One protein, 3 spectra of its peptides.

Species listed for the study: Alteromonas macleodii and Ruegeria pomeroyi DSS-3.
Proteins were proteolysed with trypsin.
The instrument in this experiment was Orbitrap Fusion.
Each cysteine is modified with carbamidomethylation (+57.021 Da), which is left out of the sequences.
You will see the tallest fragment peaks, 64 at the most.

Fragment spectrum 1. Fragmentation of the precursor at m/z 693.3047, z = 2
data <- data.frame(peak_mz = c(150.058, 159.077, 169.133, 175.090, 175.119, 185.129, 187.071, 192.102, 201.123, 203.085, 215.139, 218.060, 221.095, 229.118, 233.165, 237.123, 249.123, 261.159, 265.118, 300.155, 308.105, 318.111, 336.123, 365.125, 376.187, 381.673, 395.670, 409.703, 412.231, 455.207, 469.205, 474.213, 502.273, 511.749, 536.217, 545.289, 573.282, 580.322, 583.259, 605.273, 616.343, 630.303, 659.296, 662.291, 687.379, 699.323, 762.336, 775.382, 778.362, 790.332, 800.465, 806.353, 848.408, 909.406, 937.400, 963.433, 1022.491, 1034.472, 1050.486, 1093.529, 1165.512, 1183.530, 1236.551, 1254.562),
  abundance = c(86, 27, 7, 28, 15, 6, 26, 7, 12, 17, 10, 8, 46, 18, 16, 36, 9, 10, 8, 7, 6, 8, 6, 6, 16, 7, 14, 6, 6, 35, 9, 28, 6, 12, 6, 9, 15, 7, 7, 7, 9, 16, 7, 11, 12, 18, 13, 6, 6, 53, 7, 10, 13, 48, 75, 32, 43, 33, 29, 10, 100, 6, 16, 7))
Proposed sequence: MADRVGCFLDAM, probability 0.99
Labelled peaks: 150.058 y1, 221.095 y2, 336.123 y3, 1183.530 y10, 1254.562 y11, 203.085 b2, 318.111 b3, 474.213 b4, 573.282 b5, 630.303 b6, 790.332 b7, 395.670 b7 2+, 937.400 b8, 469.205 b8 2+, 1050.486 b9, 1165.512 b10, 583.259 b10 2+, 1236.551 b11, 175.090 a2, 545.289 a5, 762.336 a7, 909.406 a8, 1022.491 a9, 159.077 internal AD-CO, 187.071 internal AD, 201.123 internal LD-CO, 218.060 internal GC, 229.118 internal LD, 233.165 internal FL-CO, 261.159 internal FL, 300.155 internal LDA, 308.105 internal CF, 365.125 internal GCF, 376.187 internal FLD, 536.217 internal CFLD

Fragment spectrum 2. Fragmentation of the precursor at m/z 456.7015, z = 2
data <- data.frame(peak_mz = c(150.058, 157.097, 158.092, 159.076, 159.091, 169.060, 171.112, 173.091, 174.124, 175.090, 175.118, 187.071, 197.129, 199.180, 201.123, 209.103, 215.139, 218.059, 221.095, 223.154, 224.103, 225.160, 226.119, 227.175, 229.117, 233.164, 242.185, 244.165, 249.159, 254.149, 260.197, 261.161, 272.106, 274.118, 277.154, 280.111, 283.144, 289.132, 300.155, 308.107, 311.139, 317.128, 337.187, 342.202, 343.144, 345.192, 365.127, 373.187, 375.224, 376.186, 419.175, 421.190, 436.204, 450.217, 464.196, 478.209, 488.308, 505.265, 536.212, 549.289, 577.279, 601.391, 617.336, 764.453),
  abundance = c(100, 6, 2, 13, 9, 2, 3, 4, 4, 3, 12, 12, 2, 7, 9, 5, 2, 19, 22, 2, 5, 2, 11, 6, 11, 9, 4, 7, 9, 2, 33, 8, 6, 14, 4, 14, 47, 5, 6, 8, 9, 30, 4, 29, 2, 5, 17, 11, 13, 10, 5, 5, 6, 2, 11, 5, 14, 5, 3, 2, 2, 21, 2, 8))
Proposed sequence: VGCFLDAM, probability 0.99
Labelled peaks: 150.058 y1, 221.095 y2, 157.097 b2, 317.128 b3, 464.196 b4, 577.279 b5, 289.132 a3, 436.204 a4, 549.289 a5, 300.155 internal LDA, 365.127 internal GCF, 376.186 internal FLD, 421.190 internal CFL, 478.209 internal GCFL

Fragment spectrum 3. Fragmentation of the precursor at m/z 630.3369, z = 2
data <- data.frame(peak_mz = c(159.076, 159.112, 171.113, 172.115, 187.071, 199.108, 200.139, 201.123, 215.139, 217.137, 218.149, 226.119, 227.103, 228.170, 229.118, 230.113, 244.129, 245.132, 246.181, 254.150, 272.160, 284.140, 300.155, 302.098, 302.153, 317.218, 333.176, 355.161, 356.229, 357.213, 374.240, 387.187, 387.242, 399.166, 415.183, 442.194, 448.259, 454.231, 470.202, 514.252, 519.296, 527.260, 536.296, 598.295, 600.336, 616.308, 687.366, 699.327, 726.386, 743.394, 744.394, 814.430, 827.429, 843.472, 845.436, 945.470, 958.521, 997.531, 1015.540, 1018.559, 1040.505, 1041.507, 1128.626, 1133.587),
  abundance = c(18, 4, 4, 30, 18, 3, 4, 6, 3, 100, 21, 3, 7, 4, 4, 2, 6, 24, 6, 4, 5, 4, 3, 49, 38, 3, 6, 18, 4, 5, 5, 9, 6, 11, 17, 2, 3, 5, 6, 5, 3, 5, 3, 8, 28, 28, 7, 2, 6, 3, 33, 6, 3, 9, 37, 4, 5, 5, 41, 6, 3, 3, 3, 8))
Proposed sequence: MIGLTGSPEQVK, probability 0.99
Labelled peaks: 246.181 y2, 374.240 y3, 600.336 y5, 687.366 y6, 744.394 y7, 845.436 y8, 958.521 y9, 1015.540 y10, 1128.626 y11, 245.132 b2, 302.153 b3, 228.170 y2-H2O, 356.229 y3-H2O, 357.213 y3-NH3, 827.429 y8-H2O, 997.531 y10-H2O, 284.140 b3-H2O, 217.137 a2, 159.076 internal TG, 171.113 internal IG, 199.108 internal PE-CO, 215.139 internal LT, 227.103 internal PE, 254.150 internal GLT-H2O, 272.160 internal GLT, 355.161 internal PEQ, 442.194 internal SPEQ, 454.231 internal PEQV

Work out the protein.
Regulatory protein SenC (senC, Q5LLQ6, Ruegeria pomeroyi).

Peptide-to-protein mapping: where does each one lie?
MIGLTGSPEQVK (134-145), MADRVGCFLDAM (195-206), VGCFLDAM (199-206).

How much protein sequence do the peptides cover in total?
They cover 12% of the protein, 24 of its 206 residues.